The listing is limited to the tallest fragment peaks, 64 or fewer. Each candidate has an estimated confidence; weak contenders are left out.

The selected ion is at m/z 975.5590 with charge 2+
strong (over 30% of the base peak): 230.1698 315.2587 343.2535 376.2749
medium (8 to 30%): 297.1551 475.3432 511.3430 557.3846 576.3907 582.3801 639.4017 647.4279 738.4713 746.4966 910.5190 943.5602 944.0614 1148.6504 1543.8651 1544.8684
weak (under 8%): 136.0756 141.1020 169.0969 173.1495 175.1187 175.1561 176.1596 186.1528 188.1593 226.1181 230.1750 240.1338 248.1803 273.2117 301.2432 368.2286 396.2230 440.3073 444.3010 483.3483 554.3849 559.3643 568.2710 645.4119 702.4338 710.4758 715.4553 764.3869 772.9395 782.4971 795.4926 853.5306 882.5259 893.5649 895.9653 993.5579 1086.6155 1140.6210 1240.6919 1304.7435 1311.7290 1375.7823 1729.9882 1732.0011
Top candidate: (tmt)-LPAAGVGDM(ox)FVATVK(tmt)
Reliability: 99%
Close rivals: none found
Modified residues: a TMT 6/10/11-plex tag on the N-terminus, oxidation on M9 and a TMT 6/10/11-plex tag on K15
Calculated monoisotopic mass: 1949.1062 Da
Intensity explained: 79%
Cleavages seen: 14 of 14
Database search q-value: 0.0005
Protein: Large ribosomal subunit protein uL14 (RpL23, P48159)
Protein's organism: Drosophila melanogaster
Annotated peaks: int(PA-28) = 141.1020, int(PA) = 169.0969, whole tag = 230.1698, int(PAA) = 240.1338, int(PAAG) = 297.1551, a1 = 315.2587, b1 = 343.2535, y1 = 376.2749, int(PAAGV) = 396.2230, b2 = 440.3073, y2 = 475.3432, a3 = 483.3483, b3 = 511.3430, a4 = 554.3849, y3-17 = 559.3643, y3 = 576.3907, b4 = 582.3801, b5 = 639.4017, y4 = 647.4279, a6 = 710.4758, b6 = 738.4713, y5 = 746.4966, b7 = 795.4926, a8 = 882.5259, y6 = 893.5649, b8 = 910.5190, precursor-64(2+) = 943.5602, precursor-64(2+) isotope = 944.0614, b9-64 = 993.5579, b10-64 = 1140.6210, y9-64 = 1148.6504, y11-64 = 1304.7435, y12-64 = 1375.7823, y14-64 = 1543.8651

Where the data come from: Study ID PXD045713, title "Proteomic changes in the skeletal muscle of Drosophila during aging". Source organism: Drosophila melanogaster. Cleaved with trypsin. Instrument = Orbitrap Fusion; fragmentation = HCD.